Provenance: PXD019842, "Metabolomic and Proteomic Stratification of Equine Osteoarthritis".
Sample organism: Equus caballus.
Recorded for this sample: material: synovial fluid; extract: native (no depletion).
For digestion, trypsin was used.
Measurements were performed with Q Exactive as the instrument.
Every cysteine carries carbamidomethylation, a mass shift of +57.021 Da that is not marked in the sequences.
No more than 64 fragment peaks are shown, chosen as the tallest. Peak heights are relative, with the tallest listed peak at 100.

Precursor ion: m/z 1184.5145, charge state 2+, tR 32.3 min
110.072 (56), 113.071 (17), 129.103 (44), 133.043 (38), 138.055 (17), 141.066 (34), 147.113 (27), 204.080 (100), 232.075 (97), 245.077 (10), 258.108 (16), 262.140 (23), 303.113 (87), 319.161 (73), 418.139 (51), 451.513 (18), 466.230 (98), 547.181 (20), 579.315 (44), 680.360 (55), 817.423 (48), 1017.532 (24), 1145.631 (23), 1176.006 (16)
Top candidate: CAADESAENCDKSLHTLFGDK (confidence 99%)
PTMs: only the fixed ones | Molecular formula: C96H150N28O38S2 | Calculated mass: 2367.0107 Da | Intensity explained: 92% | Bond coverage: 13 of 20 | Source protein: Albumin (ALB, P35747) | Measured neutral mass: 2367.014 Da
Fragment assignments: Imm-H = 110.072; y1-H2O = 129.103; a1 = 133.043; y1 = 147.113; a2 = 204.080; b2 = 232.075; int. DE = 245.077; int. AAD = 258.108; y2 = 262.140; b3 = 303.113; y3 = 319.161; b4 = 418.139; y4 = 466.230; b5 = 547.181; y5 = 579.315; y6 = 680.360; y7 = 817.423; y9 = 1017.532; y10 = 1145.631; p-NH3^2+ = 1176.006